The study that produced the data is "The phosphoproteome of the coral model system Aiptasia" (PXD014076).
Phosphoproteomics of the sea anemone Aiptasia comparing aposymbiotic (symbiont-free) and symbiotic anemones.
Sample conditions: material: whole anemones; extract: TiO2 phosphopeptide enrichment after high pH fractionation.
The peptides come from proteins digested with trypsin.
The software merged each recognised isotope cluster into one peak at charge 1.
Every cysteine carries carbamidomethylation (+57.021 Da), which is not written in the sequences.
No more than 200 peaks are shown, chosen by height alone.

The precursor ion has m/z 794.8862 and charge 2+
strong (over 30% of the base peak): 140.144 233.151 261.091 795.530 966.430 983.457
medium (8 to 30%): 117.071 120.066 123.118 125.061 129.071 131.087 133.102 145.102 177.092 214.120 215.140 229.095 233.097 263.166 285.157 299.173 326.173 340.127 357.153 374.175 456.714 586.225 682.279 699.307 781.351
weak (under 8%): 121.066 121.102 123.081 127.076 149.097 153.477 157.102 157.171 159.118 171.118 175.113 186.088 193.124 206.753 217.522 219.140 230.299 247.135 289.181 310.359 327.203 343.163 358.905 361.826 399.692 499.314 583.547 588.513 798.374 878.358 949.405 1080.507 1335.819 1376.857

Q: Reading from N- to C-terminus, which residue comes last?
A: Threonine, T.

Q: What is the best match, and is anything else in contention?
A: NNQNDIVNAIMELT
Conf.: near certain, 99%

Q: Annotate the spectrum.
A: y1 = 120.066, y2-18 = 215.140, b2 = 229.095, y2 = 233.151, internal-VNA = 285.157, internal-NAI = 299.173, internal-IVN = 327.203, b3-17 = 340.127, internal-NDI = 343.163, b3 = 357.153, internal-IME = 374.175, b5 = 586.225, b6-17 = 682.279, b6 = 699.307, b7-17 = 781.351, b7 = 798.374, b9-17 = 966.430, b9 = 983.457

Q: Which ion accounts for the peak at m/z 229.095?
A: The signal at m/z 229.095 is annotated b2: the first 2 residues (NN), charge 1+.

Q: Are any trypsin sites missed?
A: Zero missed sites.